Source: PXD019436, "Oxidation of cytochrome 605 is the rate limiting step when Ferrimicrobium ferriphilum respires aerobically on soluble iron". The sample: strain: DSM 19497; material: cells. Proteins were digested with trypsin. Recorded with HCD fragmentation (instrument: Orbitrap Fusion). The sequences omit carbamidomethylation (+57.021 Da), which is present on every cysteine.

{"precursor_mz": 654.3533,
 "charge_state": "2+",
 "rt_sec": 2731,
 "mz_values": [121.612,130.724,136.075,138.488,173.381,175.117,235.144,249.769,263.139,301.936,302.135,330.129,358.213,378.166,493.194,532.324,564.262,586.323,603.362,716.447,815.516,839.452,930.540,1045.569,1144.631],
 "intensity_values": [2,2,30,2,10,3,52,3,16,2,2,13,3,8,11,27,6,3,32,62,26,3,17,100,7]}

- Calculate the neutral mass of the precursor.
  Neutral mass = 2 × (m/z − 1.00728) = 1306.692 Da.

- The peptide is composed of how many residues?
  Residue count: 11.

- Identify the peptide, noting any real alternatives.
  YVDDVLAPFIR
Conf.: 99%

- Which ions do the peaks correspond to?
  136.075,imm(Y)
175.117,y1
235.144,a2
263.139,b2
330.129,internal VDD
358.213,internal PFI
378.166,b3
493.194,b4
532.324,y4
603.362,y5
716.447,y6
815.516,y7
930.540,y8
1045.569,y9
1144.631,y10